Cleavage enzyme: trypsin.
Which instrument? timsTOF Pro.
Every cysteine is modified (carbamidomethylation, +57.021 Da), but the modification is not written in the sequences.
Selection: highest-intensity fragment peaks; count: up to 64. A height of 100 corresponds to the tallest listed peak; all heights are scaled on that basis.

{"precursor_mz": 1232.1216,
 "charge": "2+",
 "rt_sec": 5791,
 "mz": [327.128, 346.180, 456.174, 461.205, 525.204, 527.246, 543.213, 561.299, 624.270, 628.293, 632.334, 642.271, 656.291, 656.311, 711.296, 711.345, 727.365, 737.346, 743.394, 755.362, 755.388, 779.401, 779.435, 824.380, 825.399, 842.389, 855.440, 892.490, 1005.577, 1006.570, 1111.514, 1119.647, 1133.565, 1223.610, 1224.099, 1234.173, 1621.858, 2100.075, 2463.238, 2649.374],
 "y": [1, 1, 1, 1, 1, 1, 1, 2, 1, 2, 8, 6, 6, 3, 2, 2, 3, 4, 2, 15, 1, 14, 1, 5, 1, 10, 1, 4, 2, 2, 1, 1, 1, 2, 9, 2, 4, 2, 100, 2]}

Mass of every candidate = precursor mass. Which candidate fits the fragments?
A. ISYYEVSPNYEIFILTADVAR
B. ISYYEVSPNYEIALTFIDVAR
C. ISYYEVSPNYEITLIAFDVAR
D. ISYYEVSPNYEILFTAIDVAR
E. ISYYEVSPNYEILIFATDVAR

Pick E, ISYYEVSPNYEILIFATDVAR.

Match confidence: confident, 99%
Matched peaks: 346.180 [b3-H2O]; 456.174 [int YYE]; 527.246 [b4]; 561.299 [y5]; 628.293 [a5]; 632.334 [y6]; 656.291 [b5]; 727.365 [a6]; 737.346 [b6-H2O]; 755.362 [b6]; 779.401 [y7]; 824.380 [b7-H2O]; 842.389 [b7]; 892.490 [y8]; 1005.577 [y9]; 1223.610 [parent-NH3++]; 1621.858 [y14]; 2100.075 [y18]; 2463.238 [parent]